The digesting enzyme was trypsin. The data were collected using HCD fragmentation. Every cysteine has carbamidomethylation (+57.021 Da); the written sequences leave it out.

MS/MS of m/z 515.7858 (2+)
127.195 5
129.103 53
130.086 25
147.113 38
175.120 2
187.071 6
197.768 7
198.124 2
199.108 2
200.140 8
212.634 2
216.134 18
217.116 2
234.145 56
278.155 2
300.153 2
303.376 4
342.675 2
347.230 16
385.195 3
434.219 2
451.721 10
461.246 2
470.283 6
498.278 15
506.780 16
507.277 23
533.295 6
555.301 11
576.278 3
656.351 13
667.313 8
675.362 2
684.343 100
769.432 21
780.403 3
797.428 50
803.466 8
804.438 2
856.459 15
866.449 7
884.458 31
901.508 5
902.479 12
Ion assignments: y1 (147.113); y2 (234.145); y3 (347.230); y5 (533.295); b3 (385.195); b4 (498.278); b5 (555.301); b5++ (278.155); b6 (684.343); b6++ (342.675); b7 (797.428); b8 (884.458); y1-H2O (129.103); y1-NH3 (130.086); y2-H2O (216.134); y2-NH3 (217.116); y8-H2O (856.459); b6-NH3 (667.313); b7-NH3 (780.403); b8-H2O (866.449); b8-NH3++ (434.219); a4 (470.283); a6 (656.351); a7 (769.432); prec-H2O++ (506.780); prec-NH3++ (507.277); internal GE (187.071)
Hits:
- RNNIGELSK (0.99)
Elemental formula: C42H75N15O15; Explained intensity: 88%; Cleavages seen: 6 of 8; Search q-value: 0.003; Precursor neutral mass: 1029.557 Da